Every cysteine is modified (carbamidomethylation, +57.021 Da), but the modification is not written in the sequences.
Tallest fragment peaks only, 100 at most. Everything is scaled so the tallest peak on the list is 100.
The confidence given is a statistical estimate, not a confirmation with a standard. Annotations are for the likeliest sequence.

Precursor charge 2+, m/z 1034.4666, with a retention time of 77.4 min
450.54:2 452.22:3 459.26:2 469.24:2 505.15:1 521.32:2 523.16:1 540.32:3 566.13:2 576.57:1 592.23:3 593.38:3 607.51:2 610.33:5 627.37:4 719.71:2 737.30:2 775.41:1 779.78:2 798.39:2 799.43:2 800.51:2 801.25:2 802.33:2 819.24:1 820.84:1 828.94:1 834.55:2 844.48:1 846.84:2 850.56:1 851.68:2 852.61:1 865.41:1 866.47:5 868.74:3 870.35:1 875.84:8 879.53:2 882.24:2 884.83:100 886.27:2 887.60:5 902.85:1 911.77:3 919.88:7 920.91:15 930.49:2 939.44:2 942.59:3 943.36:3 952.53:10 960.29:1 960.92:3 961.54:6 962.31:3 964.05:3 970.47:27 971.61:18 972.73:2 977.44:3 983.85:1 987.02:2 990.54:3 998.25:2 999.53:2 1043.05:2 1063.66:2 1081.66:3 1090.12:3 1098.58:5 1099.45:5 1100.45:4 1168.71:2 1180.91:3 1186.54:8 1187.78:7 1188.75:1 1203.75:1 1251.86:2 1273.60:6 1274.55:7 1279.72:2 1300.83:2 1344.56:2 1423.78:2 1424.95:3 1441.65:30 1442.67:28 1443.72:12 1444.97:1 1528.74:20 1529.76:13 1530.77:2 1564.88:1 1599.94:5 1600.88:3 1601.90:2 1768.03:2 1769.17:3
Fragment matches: 452.22 b5-NH3, 540.32 b6, 610.33 b7-NH3, 627.37 b7, 884.83 y17++, 952.53 y8-H2O or b11-NH3, 970.47 y8, 971.61 y8 13C, 1098.58 b12, 1099.45 y9, 1100.45 y9 13C, 1186.54 y10, 1273.60 y11, 1344.56 y12, 1423.78 y13-H2O, 1441.65 y13, 1442.67 y13 13C, 1528.74 y14, 1529.76 y14 13C
Call: DNAPAASPASSEPRTFSSFE
Est. probability: 99%
Elemental formula: C88H130N24O34
Calculated monoisotopic mass: 2066.9181 Da
Intensity explained: 57%
Backbone bonds with an ion: 8 of 19
Residues whose order the peaks leave open: D1-A3, P4-A6, P13-E20

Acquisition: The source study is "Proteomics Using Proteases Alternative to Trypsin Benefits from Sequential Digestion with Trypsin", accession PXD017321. Sampled organism(s): Schizosaccharomyces pombe OY26. Recorded for this sample: strain: oy26; material: whole cell lysate; extract: in-gel digest with AspN. The digesting enzyme was Asp-N. For these measurements the instrument was LTQ Orbitrap Elite and fragmentation was done by CID. MS2 resolution: low (0.5 m/z tolerance).